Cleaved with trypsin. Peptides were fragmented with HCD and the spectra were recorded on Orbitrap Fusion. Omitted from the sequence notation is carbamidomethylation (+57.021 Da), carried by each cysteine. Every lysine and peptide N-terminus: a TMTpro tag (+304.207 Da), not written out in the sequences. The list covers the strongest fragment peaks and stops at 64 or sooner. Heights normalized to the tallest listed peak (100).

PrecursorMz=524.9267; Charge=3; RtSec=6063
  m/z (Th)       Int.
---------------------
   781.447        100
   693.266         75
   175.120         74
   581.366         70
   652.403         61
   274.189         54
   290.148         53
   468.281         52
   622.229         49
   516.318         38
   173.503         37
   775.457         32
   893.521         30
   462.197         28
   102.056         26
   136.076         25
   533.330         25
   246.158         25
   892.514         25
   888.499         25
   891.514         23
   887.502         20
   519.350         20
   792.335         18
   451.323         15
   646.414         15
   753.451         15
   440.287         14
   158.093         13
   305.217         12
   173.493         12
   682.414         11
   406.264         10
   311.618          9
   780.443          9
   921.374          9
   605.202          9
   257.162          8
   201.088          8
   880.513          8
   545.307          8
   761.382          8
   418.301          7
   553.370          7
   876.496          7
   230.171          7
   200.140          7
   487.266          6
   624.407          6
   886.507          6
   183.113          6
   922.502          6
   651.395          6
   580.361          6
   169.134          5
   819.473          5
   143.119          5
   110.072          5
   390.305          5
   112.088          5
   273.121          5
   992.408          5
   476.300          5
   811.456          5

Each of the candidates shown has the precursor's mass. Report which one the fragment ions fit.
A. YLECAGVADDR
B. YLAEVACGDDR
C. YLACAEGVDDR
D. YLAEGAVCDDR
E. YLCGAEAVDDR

The peptide is YLAEVACGDDR (B).

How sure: very high
Ions assigned: b4 at 781.447, y6 at 693.266, y1 at 175.120, b2 at 581.366, b3 at 652.403, y2 at 290.148, b1 at 468.281, y5 at 622.229, y4 at 462.197, immonium E at 102.056, immonium Y at 136.076, y7 at 792.335, a4 at 753.451, a1 at 440.287, y1-NH3 at 158.093, intact tag at 305.217, y5²⁺ at 311.618, y8 at 921.374, y5-NH3 at 605.202, int AE at 201.088, b5 at 880.513, a2 at 553.370, a3 at 624.407, immonium R-NH3 at 112.088, y2-NH3 at 273.121, y9 at 992.408